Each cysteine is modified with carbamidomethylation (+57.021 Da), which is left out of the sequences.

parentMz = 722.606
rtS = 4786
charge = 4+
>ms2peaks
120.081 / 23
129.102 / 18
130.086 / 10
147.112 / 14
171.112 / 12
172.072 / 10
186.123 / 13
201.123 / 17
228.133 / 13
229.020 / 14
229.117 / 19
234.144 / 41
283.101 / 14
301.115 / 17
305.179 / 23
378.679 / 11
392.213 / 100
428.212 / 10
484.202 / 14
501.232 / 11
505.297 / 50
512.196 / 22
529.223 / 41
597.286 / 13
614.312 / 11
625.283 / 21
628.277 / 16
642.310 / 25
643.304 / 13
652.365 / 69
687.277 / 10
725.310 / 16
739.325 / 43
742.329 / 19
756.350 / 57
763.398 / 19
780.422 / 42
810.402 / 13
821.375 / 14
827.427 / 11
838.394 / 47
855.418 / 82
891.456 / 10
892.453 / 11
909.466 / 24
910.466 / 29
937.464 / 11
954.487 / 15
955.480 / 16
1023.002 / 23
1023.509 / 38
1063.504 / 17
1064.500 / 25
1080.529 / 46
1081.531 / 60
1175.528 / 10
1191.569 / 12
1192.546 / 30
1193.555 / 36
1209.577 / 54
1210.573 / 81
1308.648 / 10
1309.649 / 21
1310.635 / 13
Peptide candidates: no reliable match
Neutral mass: 2886.395 Da

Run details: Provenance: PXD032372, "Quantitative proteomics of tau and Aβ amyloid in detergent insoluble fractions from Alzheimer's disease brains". The sample is from Homo sapiens. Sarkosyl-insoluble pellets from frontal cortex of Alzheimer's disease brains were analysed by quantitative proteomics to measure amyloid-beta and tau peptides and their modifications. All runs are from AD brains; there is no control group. The sample: material: frontal cortex; clinical group: Alzheimer's disease. Proteolysis: trypsin. Acquisition: HCD on Orbitrap Eclipse.